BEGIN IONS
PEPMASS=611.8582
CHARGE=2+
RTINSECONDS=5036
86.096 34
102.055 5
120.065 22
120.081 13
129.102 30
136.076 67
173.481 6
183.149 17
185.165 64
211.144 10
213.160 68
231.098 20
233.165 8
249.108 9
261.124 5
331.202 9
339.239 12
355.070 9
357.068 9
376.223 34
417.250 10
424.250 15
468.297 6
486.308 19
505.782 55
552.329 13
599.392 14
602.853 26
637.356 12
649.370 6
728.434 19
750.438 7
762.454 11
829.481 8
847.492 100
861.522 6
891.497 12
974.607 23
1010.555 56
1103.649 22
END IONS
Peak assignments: y1+ +T (120.065); y2+ +E (249.108); y5+ +KFI (637.356); y6+ +I (750.438); y7+ +P (847.492); y7++ (424.250); y8+ +Y (1010.555); y8++ (505.782); b2+ +VL (213.160); b3+ +Y (376.223); b7+ (861.522); b8+ +I (974.607); b9+ +E (1103.649); b9++ (552.329); y1-H2O+ (102.055); y2-H2O+ (231.098); y7-H2O+ (829.481); a2+ (185.165); prec-H2O++ (602.853); int. PI-CO (183.149); int. PI (211.144); int. YP (261.124); int. PIK (339.239); int. PIKF (486.308); int. PIKFI (599.392); int. PIKFIE (728.434); L/I immonium (86.096); F immonium (120.081); Y immonium (136.076)
Best hit: VLYPIKFIET - very strong, 99%
Chemical formula: C61H95N11O15
Mass error: +0.8 ppm
Share of listed intensity explained: 87%
Protein match: Transmembrane protein 47 (TMEM47, Q9BQJ4)
Stretches of unproven order: V1-L2, K6-F7

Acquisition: Species sampled: Homo sapiens. Conditions of this sample: run type: fraction series; strain: SK-N-MC expressing HLA-A*02:01; material: cells; health: Ewing sarcoma; treatment: interferon gamma; dose: 100 IU/mL; time: 24 h; extract: HLA class I peptides (bb7.2 immunoprecipitation); fraction: 1. These are peptides measured without any protease digest. Mass spectrometer Orbitrap Fusion, fragmentation HCD.